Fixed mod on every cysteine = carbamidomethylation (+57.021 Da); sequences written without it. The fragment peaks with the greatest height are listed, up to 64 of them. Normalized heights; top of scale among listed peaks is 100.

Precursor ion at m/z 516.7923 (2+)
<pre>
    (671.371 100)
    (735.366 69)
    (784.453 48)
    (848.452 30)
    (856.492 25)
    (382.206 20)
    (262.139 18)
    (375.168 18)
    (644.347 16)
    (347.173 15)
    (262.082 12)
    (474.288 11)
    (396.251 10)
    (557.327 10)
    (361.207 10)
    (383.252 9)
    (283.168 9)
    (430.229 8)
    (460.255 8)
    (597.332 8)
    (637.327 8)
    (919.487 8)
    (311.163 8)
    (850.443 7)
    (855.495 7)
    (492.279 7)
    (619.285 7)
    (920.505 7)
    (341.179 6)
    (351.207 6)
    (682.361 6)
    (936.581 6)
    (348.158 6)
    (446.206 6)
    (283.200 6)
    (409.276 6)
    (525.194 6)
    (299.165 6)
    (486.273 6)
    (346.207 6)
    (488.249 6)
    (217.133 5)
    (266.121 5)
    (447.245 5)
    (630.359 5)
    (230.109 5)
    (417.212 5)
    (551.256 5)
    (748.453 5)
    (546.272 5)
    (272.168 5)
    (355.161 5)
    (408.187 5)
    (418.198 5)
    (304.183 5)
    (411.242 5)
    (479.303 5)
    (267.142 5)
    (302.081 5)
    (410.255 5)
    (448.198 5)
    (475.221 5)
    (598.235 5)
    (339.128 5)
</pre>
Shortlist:
#1 LALGGM[Oxidation]LVDK: 99%
Mods: oxidation on M6
Precursor error: +1.5 ppm
Backbone bonds with an ion: 7 of 9
Order not fixed by the main ion series: D9-K10
Peak labels: [(262.139, "y(2)"), (311.163, "y(5)++"), (361.207, "y(3)"), (375.168, "int LGGM[Oxidation]"), (417.212, "int GM[Oxidation]LV"), (460.255, "y(9)++"), (474.288, "y(4)"), (475.221, "int M[Oxidation]LVD"), (557.327, "y(5)-CH4SO"), (671.371, "y(7)-CH4SO"), (735.366, "y(7)"), (784.453, "y(8)-CH4SO"), (848.452, "y(8)"), (855.495, "y(9)-CH4SO"), (919.487, "y(9)")]

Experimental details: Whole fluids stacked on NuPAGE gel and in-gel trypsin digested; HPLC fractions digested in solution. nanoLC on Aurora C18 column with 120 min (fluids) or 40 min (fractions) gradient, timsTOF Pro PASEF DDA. Enzyme: trypsin. The experiment used timsTOF Pro as its mass spectrometer.